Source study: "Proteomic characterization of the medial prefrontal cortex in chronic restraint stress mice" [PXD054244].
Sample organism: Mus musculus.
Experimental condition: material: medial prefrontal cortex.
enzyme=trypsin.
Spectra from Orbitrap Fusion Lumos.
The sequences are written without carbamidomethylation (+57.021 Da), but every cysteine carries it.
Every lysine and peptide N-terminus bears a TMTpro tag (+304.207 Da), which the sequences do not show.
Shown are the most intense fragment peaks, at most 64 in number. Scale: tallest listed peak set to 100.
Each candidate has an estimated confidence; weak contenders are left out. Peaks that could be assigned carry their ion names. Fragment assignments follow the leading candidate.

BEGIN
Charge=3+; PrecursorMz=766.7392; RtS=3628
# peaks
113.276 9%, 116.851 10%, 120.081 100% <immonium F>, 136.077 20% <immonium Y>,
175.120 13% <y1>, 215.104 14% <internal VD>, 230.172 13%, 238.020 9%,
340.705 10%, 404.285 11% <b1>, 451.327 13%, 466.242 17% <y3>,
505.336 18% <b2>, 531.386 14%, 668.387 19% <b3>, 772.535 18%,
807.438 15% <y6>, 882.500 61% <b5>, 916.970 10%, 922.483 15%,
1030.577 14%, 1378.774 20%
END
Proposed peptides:
1. VTYVDFLAYDILDQYR: 90%
Modifications: only the fixed ones
Formula: C102[13C]7H161N21[15N]2O31
Bonds covered: 7 of 15
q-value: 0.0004
Precursor neutral mass: 2297.196 Da
Order not shown by the fragments: V4-D5, F6-D10, I11-D13, Q14-Y15